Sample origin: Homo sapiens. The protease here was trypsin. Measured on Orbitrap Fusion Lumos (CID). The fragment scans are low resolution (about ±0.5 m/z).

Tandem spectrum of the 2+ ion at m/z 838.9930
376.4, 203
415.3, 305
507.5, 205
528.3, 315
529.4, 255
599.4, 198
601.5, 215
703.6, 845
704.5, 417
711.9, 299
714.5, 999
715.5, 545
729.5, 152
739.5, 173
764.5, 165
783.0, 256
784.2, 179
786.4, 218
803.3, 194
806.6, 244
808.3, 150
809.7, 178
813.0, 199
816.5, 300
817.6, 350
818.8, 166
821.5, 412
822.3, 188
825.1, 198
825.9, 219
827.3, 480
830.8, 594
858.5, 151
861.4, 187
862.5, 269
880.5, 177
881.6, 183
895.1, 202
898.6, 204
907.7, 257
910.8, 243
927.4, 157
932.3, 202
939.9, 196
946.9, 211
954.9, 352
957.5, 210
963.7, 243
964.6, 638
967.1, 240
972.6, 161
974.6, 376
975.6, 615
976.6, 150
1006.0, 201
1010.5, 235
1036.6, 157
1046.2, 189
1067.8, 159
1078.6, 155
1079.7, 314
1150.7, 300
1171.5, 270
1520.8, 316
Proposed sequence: [TMT6plex]-NALADFLPVMK[TMT6plex] (99%)
Molecular formula: C72[13C]8H131N15[15N]2O19S; Precursor error: -1.3 ppm; Bonds covered: 7 of 10; From protein: Mediator of RNA polymerase II transcription subunit 23 (MED23, Q9ULK4); Species: Homo sapiens; Measured neutral mass: 1675.971 Da; Residues whose order the peaks leave open: N1-A2, P8-M10
Interpreted peaks: {"y1": 376.4, "b2": 415.3, "b3": 528.3, "b4": 599.4, "y4": 703.6, "y4 M+1": 704.5, "b5": 714.5, "b5 M+1": 715.5, "y5": 816.5, "y6": 963.7, "b7": 974.6, "y7": 1078.6}